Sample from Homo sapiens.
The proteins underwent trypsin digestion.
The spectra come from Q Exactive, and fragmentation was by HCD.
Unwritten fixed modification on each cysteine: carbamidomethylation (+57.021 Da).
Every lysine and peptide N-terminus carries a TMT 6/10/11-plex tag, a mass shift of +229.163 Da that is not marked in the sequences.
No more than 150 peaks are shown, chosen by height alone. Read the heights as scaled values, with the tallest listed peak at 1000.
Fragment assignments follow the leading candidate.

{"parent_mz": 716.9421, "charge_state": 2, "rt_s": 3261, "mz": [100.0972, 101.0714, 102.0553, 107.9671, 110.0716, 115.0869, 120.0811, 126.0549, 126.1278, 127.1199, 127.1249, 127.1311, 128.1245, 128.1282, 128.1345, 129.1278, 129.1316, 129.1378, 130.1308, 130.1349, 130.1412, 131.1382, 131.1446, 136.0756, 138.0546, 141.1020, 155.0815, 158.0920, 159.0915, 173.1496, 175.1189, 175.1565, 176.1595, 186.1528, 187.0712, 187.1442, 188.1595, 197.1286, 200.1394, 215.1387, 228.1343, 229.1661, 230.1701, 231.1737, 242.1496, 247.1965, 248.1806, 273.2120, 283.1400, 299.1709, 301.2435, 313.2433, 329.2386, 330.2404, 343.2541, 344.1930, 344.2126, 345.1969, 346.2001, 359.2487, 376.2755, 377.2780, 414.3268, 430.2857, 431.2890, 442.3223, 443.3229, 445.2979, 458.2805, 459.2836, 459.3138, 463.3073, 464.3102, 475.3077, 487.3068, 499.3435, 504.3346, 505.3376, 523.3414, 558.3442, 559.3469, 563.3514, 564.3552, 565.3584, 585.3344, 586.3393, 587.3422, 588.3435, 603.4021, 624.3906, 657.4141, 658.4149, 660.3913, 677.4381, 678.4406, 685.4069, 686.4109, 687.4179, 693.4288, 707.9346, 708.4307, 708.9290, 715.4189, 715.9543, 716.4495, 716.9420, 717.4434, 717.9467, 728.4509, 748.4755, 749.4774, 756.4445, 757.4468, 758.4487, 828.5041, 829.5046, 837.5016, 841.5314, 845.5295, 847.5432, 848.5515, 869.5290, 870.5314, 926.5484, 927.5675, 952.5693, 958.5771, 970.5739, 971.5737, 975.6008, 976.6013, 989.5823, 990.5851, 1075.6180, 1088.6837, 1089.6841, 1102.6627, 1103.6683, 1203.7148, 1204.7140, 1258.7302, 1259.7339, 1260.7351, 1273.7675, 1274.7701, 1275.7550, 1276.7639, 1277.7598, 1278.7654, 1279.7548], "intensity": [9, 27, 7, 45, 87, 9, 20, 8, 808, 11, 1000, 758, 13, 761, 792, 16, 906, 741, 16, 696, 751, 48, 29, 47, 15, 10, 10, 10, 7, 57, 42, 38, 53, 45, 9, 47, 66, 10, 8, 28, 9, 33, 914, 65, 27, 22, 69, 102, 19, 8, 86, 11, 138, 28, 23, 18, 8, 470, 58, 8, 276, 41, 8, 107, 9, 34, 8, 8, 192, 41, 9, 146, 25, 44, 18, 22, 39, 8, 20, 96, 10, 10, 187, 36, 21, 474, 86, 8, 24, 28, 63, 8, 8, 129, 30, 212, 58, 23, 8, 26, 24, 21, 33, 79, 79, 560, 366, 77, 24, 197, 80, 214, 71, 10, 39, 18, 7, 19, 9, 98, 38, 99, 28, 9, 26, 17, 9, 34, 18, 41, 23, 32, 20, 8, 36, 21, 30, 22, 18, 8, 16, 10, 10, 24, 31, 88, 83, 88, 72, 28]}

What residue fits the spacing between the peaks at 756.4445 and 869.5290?
Difference 113.0845, in line with leucine or isoleucine (L/I) (residue mass 113.0841).

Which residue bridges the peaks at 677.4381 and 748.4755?
The gap comes to 71.0374. The residue that fits is alanine (A), residue mass 71.0371.

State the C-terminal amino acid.
Lysine, K.

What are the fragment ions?
y1 +K (376.2755), y2 +S (463.3073), y3 +T (564.3552), y4 +L (677.4381), y5 +A (748.4755), y6 +V (847.5432), y7 +Q (975.6008), y8 +L (1088.6837), b1 +N[Deamidated] (345.1969), b2 +L (458.2805), b3 +Q (586.3393), b4 +V (685.4069), b5 +A (756.4445), b6 +L (869.5290), b7 +T (970.5739), y1-NH3 (359.2487), y2-H2O (445.2979), y7-NH3 (958.5771), b7-H2O (952.5693), a2 (430.2857), a3 (558.3442), a4 (657.4141), a5 (728.4509), a6 (841.5314), parent-H2O^2+ (707.9346), parent^2+ (716.9420), int. LT-CO (187.1442), int. LT-H2O (197.1286), int. QV-CO (200.1394), int. LT (215.1387), int. QV (228.1343), int. LQ (242.1496), int. QVA (299.1709), imm(Q) (101.0714), cleaved tag (230.1701), tag reporter (126.1278), tag reporter (127.1199), tag reporter (127.1249), tag reporter (127.1311), tag reporter (128.1245), tag reporter (128.1282), tag reporter (128.1345), tag reporter (129.1278), tag reporter (129.1316), tag reporter (129.1378), tag reporter (130.1308), tag reporter (130.1349), tag reporter (130.1412), tag reporter (131.1382), tag reporter (131.1446), cleaved tag iso1 (231.1737), b1 iso1 (346.2001), y1 iso1 (377.2780), a2 iso1 (431.2890), b2 iso1 (459.2836), y2 iso1 (464.3102), a3 iso1 (559.3469), y3 iso1 (565.3584), b3 iso1 (587.3422), b3 iso2 (588.3435), a4 iso1 (658.4149), y4 iso1 (678.4406), b4 iso1 (686.4109), b4 iso2 (687.4179), parent-H2O^2+ iso1 (708.4307), parent-H2O^2+ iso2 (708.9290), parent^2+ iso1 (717.4434), parent^2+ iso2 (717.9467), y5 iso1 (749.4774), b5 iso1 (757.4468), b5 iso2 (758.4487), y6 iso1 (848.5515), b6 iso1 (870.5314), b7 iso1 (971.5737), y7 iso1 (976.6013), y8 iso1 (1089.6841)

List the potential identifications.
N[Deamidated]LQVALTSK (confidence 99%)

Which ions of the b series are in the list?
b1, b2, b3, b4, b5, b6 and b7.

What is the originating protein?
Collagen alpha-3(VI) chain (COL6A3, P12111), residues 2475 to 2483.

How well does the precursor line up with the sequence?
Theory gives m/z 716.9424; the error is then -0.4 ppm.

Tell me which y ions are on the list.
y1, y2, y3, y4, y5, y6, y7 and y8.